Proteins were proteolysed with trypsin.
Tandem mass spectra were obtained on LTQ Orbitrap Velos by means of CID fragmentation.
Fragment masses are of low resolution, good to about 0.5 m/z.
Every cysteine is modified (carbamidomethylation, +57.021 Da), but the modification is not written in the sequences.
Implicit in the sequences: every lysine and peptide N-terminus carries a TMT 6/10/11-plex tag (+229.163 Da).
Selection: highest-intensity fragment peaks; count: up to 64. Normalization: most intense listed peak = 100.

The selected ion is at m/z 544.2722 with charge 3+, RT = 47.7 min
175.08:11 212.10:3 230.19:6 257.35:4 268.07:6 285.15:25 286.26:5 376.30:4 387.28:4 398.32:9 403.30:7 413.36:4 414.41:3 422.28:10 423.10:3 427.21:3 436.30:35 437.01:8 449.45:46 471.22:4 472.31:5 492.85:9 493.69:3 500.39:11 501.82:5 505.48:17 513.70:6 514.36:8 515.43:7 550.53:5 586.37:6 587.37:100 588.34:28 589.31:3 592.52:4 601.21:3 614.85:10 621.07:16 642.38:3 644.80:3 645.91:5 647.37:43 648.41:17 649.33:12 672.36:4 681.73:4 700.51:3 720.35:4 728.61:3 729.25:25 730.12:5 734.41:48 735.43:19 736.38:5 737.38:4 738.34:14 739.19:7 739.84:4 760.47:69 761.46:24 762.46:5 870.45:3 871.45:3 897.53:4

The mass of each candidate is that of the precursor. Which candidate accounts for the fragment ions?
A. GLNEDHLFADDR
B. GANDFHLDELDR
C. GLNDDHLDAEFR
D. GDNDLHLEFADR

Answer: B

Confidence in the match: 0.99
Fragment assignments:
- y1+, 175.08
- y3+, 403.30
- y5+, 647.37
- y6+, 760.47
- y7+, 897.53
- y7++, 449.45
- b3+, 472.31
- b4+, 587.37
- b5+, 734.41
- b6+, 871.45
- b6++, 436.30
- b7++, 492.85
- b9++, 614.85
- b11++, 729.25
- b4+ 13C, 588.34
- y5+ 13C, 648.41
- b5+ 13C, 735.43
- y6+ 13C, 761.46